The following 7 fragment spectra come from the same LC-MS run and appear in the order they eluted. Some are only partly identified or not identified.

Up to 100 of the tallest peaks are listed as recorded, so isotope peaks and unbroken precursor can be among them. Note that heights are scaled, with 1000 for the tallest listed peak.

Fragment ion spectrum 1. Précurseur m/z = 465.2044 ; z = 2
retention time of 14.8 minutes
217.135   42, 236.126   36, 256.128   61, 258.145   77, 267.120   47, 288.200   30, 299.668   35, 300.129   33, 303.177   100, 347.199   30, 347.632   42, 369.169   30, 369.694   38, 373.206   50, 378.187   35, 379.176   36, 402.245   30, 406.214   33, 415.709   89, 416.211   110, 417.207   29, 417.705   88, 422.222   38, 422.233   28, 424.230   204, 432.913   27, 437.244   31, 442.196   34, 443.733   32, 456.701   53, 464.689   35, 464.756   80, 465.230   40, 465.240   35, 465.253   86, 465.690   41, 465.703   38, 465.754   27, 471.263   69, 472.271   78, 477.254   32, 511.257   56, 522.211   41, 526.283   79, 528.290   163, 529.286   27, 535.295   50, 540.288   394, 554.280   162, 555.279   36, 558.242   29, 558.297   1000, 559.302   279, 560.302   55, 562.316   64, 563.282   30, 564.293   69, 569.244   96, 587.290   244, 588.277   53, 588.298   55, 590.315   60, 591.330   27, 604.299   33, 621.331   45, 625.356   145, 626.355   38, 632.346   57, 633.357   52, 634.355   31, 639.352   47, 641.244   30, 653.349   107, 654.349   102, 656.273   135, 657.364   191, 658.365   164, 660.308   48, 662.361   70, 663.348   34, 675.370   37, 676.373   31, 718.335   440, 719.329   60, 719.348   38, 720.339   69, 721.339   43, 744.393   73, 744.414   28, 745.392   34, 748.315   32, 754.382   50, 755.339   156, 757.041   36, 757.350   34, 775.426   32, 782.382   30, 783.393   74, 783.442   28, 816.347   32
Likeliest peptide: SSVSS(ph)VGAR
Chance of being right: 0.98
Competing matches: none close
Calculated mass: 928.4015 Da
Labelled peaks: {"303.177": "y3", "402.245": "y4", "569.244": "y5", "656.273": "y6", "755.339": "y7", "471.263": "y5-H3PO4", "558.297": "y6-H3PO4", "657.364": "y7-H3PO4", "369.169": "y7-H2O²⁺", "744.393": "y8-H3PO4", "256.128": "b3-H2O", "559.302": "y6-H3PO4+i", "560.302": "y6-H3PO4+2i", "658.365": "y7-H3PO4+i", "745.392": "y8-H3PO4+i"}

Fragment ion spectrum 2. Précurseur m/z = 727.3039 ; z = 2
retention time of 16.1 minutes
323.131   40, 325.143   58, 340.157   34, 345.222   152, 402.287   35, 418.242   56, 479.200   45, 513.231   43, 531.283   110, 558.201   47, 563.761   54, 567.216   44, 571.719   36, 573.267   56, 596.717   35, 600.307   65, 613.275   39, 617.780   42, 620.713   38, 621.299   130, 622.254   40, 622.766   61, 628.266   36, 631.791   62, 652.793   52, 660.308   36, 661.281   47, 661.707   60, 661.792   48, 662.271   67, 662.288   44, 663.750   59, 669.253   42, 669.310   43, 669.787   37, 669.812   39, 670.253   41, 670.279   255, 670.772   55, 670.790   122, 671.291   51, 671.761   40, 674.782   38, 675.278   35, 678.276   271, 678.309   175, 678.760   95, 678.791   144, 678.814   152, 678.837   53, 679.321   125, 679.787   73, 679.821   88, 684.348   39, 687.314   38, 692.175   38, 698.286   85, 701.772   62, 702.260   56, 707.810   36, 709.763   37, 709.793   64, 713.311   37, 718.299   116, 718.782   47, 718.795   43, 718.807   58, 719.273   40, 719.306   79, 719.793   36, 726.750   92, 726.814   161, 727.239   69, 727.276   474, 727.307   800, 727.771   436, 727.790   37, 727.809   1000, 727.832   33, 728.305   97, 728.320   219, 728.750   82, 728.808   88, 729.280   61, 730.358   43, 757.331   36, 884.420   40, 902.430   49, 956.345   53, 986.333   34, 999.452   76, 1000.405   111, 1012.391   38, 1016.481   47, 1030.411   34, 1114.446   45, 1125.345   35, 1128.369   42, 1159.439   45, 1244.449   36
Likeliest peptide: NPQNSSQS(ph)ADGLR
Chance of being right: 0.80
Competing matches: NPQNSS(ph)QSADGLR (prob. 0.15)
The fragments leave the site open.
Protein: Splicing factor U2AF 35 kDa subunit (U2AF1, Q01081)
Labelled peaks (best match): {"345.222": "y3", "531.283": "y5", "698.286": "y6", "1000.405": "y9", "1114.446": "y10", "670.279": "y12²⁺", "340.157": "b3", "628.266": "b6", "600.307": "y6-H3PO4", "902.430": "y9-H3PO4", "1016.481": "y10-H3PO4", "621.299": "y12-H3PO4²⁺", "661.281": "y12-H2O²⁺", "323.131": "b3-NH3", "678.309": "parent-H3PO4²⁺", "718.299": "parent-H2O²⁺", "718.782": "parent-NH3²⁺", "727.307": "parent²⁺", "678.814": "parent-H3PO4²⁺+i", "679.321": "parent-H3PO4²⁺+2i", "679.821": "parent-H3PO4²⁺+3i", "718.795": "parent-H2O²⁺+i", "727.809": "parent²⁺+i", "728.305": "parent²⁺+2i", "728.808": "parent²⁺+3i"}

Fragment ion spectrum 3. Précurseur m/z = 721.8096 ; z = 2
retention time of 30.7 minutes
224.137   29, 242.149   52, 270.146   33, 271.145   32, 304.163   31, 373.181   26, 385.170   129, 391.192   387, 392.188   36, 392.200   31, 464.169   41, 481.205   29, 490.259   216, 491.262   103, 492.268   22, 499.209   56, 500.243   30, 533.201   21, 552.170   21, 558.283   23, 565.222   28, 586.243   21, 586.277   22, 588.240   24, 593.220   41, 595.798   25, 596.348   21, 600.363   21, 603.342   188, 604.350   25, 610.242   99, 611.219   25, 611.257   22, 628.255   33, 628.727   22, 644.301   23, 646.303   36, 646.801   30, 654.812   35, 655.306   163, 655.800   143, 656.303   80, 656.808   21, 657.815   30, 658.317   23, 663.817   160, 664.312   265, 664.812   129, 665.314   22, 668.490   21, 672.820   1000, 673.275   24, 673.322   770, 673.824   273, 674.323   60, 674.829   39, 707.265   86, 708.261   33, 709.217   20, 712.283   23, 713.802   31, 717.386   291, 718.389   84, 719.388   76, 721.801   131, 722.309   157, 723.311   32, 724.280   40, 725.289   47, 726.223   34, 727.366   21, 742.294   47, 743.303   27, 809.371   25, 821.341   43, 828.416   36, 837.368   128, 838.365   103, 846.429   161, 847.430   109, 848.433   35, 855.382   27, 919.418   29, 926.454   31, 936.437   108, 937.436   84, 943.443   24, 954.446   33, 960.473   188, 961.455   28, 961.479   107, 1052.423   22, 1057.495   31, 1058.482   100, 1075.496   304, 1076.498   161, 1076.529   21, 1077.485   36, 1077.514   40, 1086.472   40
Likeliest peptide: SS(ph)IDNENLVSER
Chance of being right: 0.55
Competing matches: S(ph)SIDNENLVSER (prob. 0.45)
The fragments leave the site open.
Protein: A-kinase anchor protein 9 (AKAP9, Q99996)
Labelled peaks (best match): {"304.163": "y2", "391.192": "y3", "490.259": "y4", "603.342": "y5", "717.386": "y6", "846.429": "y7", "960.473": "y8", "1075.496": "y9", "1052.423": "b9", "373.181": "y3-H2O", "828.416": "y7-H2O", "943.443": "y8-NH3", "1057.495": "y9-H2O", "586.277": "y10-NH3²⁺", "270.146": "b3-H3PO4", "385.170": "b4-H3PO4", "499.209": "b5-H3PO4", "628.255": "b6-H3PO4", "742.294": "b7-H3PO4", "855.382": "b8-H3PO4", "954.446": "b9-H3PO4", "672.820": "parent-H3PO4²⁺", "491.262": "y4+i", "492.268": "y4+2i", "604.350": "y5+i", "673.322": "parent-H3PO4²⁺+i", "673.824": "parent-H3PO4²⁺+2i", "674.323": "parent-H3PO4²⁺+3i", "718.389": "y6+i", "719.388": "y6+2i", "743.303": "b7-H3PO4+i", "847.430": "y7+i", "848.433": "y7+2i", "961.479": "y8+i", "1076.498": "y9+i"}

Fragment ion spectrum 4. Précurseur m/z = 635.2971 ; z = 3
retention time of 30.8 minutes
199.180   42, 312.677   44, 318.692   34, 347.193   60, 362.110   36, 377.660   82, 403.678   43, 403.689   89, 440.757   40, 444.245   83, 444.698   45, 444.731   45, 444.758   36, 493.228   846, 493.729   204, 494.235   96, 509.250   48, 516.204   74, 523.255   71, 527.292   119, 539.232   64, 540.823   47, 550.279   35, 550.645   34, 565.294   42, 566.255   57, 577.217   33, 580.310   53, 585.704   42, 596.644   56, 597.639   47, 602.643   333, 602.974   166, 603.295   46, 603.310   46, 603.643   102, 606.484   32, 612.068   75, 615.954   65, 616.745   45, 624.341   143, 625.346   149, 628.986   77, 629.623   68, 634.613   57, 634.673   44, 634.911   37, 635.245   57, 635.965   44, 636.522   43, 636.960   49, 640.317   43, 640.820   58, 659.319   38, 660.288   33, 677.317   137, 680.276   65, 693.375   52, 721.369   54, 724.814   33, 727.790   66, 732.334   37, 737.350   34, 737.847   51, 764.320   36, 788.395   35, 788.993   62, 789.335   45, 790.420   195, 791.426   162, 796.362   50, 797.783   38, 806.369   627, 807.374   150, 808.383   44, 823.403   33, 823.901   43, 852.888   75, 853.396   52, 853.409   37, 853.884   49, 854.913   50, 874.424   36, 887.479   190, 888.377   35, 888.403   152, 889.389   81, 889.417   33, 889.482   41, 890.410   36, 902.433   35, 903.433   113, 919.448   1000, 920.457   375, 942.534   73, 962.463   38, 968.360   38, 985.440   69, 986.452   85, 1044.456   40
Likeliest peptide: KYQEQELPPS(ph)PPSAPR
Chance of being right: 0.99
Competing matches: none close
Calculated mass: 1902.8877 Da | Protein: Ras-related protein R-Ras (RRAS, P10301)
Labelled peaks: {"527.292": "y5", "624.341": "y6", "312.677": "y6²⁺", "888.403": "y8", "444.698": "y8²⁺", "985.440": "y9", "493.228": "y9²⁺", "677.317": "b5", "806.369": "b6", "403.689": "b6²⁺", "919.448": "b7", "737.847": "b12²⁺", "693.375": "y7-H3PO4", "347.193": "y7-H3PO4²⁺", "790.420": "y8-H3PO4", "887.479": "y9-H3PO4", "444.245": "y9-H3PO4²⁺", "565.294": "y11-H3PO4²⁺", "659.319": "b5-H2O", "660.288": "b5-NH3", "902.433": "b7-NH3", "640.317": "b11-H3PO4²⁺", "602.643": "parent-H3PO4³⁺", "629.623": "parent-NH3³⁺", "362.110": "int. PPS(ph)", "493.729": "y9²⁺+i", "494.235": "y9²⁺+2i", "602.974": "parent-H3PO4³⁺+i", "603.310": "parent-H3PO4³⁺+2i", "640.820": "b11-H3PO4²⁺+i", "791.426": "y8-H3PO4+i", "807.374": "b6+i", "808.383": "b6+2i", "920.457": "b7+i"}

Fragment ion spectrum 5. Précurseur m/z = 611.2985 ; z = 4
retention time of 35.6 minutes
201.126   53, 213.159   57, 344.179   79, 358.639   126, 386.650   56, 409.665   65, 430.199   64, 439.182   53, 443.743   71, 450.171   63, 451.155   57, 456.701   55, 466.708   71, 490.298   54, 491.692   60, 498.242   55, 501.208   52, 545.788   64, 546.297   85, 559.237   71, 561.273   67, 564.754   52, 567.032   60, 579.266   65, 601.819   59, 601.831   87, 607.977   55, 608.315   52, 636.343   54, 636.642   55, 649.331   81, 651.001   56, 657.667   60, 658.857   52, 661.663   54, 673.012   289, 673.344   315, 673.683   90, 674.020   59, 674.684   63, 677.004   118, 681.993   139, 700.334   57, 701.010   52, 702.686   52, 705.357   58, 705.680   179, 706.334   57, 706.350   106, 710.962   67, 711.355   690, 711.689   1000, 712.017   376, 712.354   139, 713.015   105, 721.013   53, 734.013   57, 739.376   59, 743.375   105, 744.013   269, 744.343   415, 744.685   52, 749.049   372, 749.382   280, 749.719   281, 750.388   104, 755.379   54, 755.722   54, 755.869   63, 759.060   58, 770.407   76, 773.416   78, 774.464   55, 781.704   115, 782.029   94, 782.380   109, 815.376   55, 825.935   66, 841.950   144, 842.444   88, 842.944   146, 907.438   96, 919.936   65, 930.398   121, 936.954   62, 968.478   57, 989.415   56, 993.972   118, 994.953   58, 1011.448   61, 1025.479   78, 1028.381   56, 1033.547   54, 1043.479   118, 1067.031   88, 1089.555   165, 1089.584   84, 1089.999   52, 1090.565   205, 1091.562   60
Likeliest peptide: VLDAS(ph)GHHETLIGEEQRPVFK
Chance of being right: 0.98
Competing matches: none close
Calculated mass: 2441.1740 Da | Protein: KICSTOR complex protein ITFG2 (ITFG2, Q969R8)
Labelled peaks: {"490.298": "y4", "774.464": "y6", "1089.555": "y9", "601.831": "y10²⁺", "773.416": "y13²⁺", "841.950": "y14²⁺", "681.993": "y17³⁺", "705.680": "y18³⁺", "744.013": "y19³⁺", "781.704": "y20³⁺", "213.159": "b2", "1025.479": "b18²⁺", "443.743": "y7-NH3²⁺", "744.343": "y19³⁺+i", "842.444": "y14²⁺+i", "842.944": "y14²⁺+2i", "1090.565": "y9+i", "1091.562": "y9+2i"}

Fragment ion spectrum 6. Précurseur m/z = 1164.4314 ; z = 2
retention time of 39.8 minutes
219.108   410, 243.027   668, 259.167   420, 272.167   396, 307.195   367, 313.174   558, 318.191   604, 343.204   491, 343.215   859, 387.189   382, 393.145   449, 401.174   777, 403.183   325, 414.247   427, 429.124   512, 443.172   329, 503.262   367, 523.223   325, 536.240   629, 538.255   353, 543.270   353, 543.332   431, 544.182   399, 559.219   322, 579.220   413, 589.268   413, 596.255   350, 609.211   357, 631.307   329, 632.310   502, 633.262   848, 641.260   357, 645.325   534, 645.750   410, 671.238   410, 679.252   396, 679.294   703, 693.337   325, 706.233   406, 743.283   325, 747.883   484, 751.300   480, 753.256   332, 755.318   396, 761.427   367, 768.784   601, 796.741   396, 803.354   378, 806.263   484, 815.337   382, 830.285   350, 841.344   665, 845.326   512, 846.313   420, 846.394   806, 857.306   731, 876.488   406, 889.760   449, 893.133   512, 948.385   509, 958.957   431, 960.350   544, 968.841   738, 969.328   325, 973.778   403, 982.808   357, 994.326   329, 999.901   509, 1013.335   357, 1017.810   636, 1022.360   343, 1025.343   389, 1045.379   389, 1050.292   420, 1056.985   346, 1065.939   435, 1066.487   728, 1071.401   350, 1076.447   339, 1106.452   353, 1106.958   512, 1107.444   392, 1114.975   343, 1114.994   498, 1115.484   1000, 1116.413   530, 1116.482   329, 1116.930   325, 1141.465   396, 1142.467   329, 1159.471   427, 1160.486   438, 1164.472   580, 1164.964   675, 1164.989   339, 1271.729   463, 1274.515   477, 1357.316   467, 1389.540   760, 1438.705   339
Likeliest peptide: VWDYNYDDES(ph)DSDTEAAPR
Chance of being right: 0.80
Competing matches: VWDYNYDDESDS(ph)DTEAAPR (prob. 0.05)
The fragments leave the site open.
Protein: Interferon alpha/beta receptor 2 (IFNAR2, P48551)
Labelled peaks (best match): {"272.167": "y2", "343.204": "y3", "414.247": "y4", "846.394": "y8", "401.174": "b3", "841.344": "b6", "1071.401": "b8", "1159.471": "y11-H3PO4", "1274.515": "y12-H3PO4", "1389.540": "y13-H3PO4", "1013.335": "y17-NH3²⁺"}

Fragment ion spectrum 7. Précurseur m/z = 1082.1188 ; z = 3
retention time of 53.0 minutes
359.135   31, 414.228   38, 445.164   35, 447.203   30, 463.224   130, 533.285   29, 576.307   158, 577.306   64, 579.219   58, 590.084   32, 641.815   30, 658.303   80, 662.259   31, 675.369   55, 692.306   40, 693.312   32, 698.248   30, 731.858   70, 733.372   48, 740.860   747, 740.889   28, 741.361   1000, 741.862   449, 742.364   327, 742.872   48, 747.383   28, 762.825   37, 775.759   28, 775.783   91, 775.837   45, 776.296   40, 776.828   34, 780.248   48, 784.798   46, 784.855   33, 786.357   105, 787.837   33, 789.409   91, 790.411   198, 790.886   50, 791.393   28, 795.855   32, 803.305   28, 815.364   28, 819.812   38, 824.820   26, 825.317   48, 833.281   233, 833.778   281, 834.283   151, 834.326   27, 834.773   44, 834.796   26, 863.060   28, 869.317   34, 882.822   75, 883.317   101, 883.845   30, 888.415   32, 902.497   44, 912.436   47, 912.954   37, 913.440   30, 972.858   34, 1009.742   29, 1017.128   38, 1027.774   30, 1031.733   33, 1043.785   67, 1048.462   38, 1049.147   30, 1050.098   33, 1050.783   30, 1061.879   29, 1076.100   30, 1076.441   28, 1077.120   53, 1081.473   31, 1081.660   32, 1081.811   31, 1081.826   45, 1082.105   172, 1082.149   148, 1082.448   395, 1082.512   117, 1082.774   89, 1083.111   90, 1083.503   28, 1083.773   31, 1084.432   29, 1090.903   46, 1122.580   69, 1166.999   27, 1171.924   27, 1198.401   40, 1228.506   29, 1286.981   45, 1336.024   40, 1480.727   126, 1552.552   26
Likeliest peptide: KPSTDEQTS(ph)S(ph)AEEDVPTC(cam)GYLNVLSNSR
Chance of being right: 0.45
Competing matches: KPSTDEQT(ph)SS(ph)AEEDVPTC(cam)GYLNVLSNSR (prob. 0.30); KPSTDEQT(ph)S(ph)SAEEDVPTC(cam)GYLNVLSNSR (prob. 0.25)
The fragments leave the site open.
Protein: Actin filament-associated protein 1 (AFAP1, Q8N556)
Labelled peaks (best match): {"463.224": "y4", "576.307": "y5", "675.369": "y6", "789.409": "y7", "902.497": "y8", "533.285": "y9²⁺", "1122.580": "y10", "641.815": "y11²⁺", "1480.727": "y13", "740.860": "y13²⁺", "790.411": "y14²⁺", "912.436": "y16²⁺", "414.228": "b4", "658.303": "b6", "786.357": "b7", "775.759": "b13²⁺", "833.281": "b14²⁺", "882.822": "b15²⁺", "1061.879": "b18²⁺", "1171.924": "b20²⁺", "731.858": "y13-H2O²⁺", "662.259": "b12-H3PO4²⁺", "972.858": "b17-H2O²⁺", "1076.100": "parent-H2O³⁺", "359.135": "int. PTC(cam)", "579.219": "int. PTC(cam)GY", "692.306": "int. PTC(cam)GYL", "577.306": "y5+i", "693.312": "int. PTC(cam)GYL+i", "741.361": "y13²⁺+i", "741.862": "y13²⁺+2i", "742.364": "y13²⁺+3i", "833.778": "b14²⁺+i", "834.283": "b14²⁺+2i", "883.317": "b15²⁺+i", "1076.441": "parent-H2O³⁺+i"}

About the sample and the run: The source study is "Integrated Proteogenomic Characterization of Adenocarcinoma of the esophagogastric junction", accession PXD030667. The sample derives from Homo sapiens. Proteolysis was carried out with trypsin. Note that the instrument was autoflex.